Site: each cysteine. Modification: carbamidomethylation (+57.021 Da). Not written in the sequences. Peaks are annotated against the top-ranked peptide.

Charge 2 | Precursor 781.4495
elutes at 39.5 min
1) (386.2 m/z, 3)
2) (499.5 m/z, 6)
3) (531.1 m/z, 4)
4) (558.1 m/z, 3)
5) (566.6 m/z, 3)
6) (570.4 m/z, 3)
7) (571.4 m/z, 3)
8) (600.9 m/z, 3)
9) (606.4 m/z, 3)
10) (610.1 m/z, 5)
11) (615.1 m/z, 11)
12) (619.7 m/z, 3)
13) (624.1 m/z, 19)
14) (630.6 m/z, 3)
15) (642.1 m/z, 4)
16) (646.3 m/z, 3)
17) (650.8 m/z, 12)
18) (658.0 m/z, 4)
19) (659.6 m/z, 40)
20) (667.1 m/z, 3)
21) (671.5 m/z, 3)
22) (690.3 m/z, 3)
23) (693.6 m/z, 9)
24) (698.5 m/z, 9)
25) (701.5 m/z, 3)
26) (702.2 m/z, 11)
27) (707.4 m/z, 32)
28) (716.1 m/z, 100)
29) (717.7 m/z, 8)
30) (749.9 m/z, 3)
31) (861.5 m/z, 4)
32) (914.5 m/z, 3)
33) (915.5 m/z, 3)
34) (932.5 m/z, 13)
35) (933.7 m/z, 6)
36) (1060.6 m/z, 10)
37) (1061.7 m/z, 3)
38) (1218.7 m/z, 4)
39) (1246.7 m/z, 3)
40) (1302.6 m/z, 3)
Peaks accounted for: {"y7": 701.5, "y14++": 717.7, "b6": 646.3, "b8": 861.5, "b9": 932.5, "b10": 1060.6, "b12": 1246.7, "b12++": 624.1, "b13++": 659.6, "b14++": 716.1, "b9-H2O": 914.5, "b12-H2O++": 615.1, "b10 iso1": 1061.7}
Best hit: KSKSNTNTAKSVAIL - confident
Modified residues: none
Elemental formula: C66H120N20O23
Calculated mass: 1560.8835 Da
Mass error: +0.6 ppm
Share of listed intensity explained: 60%
Bond coverage: 8 of 14
Organism: Schizosaccharomyces pombe
Precursor neutral mass: 1560.884 Da
Specificity: one end was not made by the enzyme
Stretches of unproven order: S2-T6, N7-T8, S11-V12

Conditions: The sample derives from Schizosaccharomyces pombe OY26. Sample conditions: strain: oy26; material: whole cell lysate; extract: in-gel digest with AspN. enzyme=Asp-N. Recorded with CID fragmentation (instrument: LTQ Orbitrap Elite). The fragment scans are low resolution (about ±0.5 m/z).